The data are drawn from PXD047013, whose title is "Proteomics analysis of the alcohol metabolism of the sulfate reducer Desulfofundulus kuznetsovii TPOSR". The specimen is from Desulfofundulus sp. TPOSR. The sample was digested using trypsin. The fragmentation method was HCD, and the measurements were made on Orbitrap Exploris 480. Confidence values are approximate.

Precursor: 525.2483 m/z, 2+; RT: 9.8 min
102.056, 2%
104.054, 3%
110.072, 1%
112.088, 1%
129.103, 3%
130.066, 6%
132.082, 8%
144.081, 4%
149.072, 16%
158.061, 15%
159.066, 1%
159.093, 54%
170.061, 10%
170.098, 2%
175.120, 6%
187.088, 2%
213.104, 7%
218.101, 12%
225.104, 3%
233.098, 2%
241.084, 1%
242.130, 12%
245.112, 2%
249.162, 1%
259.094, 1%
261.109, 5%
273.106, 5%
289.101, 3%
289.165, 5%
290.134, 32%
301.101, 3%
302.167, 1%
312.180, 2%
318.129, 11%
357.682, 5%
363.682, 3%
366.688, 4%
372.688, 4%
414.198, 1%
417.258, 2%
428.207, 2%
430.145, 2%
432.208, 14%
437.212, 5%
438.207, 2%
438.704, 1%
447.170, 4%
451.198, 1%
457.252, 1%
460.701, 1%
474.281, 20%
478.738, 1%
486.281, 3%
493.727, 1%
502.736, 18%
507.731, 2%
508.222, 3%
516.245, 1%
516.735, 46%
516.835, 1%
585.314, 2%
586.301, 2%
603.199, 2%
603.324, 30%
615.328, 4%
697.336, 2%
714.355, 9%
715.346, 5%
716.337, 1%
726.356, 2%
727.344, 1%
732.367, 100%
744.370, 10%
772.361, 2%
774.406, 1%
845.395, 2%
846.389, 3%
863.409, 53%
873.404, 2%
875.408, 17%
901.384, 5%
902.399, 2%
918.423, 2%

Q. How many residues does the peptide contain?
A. It contains 8 residues.

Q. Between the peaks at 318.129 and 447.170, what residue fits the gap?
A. gap=129.041; residue=glutamate (E); residue mass=129.043

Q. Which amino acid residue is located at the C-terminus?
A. Arginine, written R.

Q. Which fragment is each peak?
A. 175.120: y1 +R; 289.165: y2 +N; 417.258: y3 +K; 474.281: y4 +G; 603.324: y5 +E; 302.167: y5²⁺; 732.367: y6 +E; 366.688: y6²⁺; 863.409: y7 +M; 432.208: y7²⁺; 318.129: b2 +WM; 447.170: b3 +E; 457.252: y4-NH3; 585.314: y5-H2O; 586.301: y5-NH3; 714.355: y6-H2O; 715.346: y6-NH3; 357.682: y6-H2O²⁺; 845.395: y7-H2O; 846.389: y7-NH3; 290.134: a2; 516.245: precursor-H2O²⁺; 516.735: precursor-NH3²⁺; 241.084: int EE-H2O; 259.094: int EE; 102.056: immonium E; 104.054: immonium M; 112.088: immonium R-NH3; 159.093: immonium W

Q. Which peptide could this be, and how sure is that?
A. WMEEGKNR
ID confidence: 0.99
Competing matches: none

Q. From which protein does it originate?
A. Dissimilatory-type sulfite reductase subunit alpha (dsrA, A0A6N7IRH1, Desulfofundulus thermobenzoicus), residues 404 to 411; the same sequence is also encoded elsewhere (other genes: 1).